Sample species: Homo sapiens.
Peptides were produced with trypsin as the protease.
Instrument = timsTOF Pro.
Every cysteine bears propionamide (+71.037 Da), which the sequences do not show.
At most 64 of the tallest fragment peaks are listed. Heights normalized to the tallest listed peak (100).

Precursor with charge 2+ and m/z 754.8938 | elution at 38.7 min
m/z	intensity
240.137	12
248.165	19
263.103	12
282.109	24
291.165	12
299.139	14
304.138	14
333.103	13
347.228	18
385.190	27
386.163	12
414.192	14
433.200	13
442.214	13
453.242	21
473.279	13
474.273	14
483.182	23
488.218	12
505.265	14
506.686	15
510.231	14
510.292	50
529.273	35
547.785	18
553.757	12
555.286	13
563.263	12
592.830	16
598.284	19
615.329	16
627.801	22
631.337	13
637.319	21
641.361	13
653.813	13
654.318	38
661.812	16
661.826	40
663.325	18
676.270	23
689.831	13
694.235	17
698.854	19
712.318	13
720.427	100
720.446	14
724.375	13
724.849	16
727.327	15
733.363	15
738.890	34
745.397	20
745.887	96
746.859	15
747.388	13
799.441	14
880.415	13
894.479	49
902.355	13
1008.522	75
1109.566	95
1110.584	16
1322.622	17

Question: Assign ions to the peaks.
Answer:
347.23	y(3)+
385.19	internal-CPL
473.28	internal-PLYV
510.29	y(4)+
555.29	y(9)++
598.28	b(6)-NH3+
654.32	y(11)-NH3++
689.83	y(12)-NH3++
720.43	y(6)+
745.89	prec-H2O++
894.48	y(7)+
1008.52	y(8)+
1109.57	y(9)+

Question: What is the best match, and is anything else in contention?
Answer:
1. IASQTNCPLYVTK	99%

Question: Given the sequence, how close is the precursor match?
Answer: m/z calculated: 754.8925. Resulting error: +1.7 ppm.

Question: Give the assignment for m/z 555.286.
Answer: The ion at m/z 555.286 is y(9)++, corresponding to the last 9 residues (TNCPLYVTK), charge 2+.

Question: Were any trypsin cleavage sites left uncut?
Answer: There are none.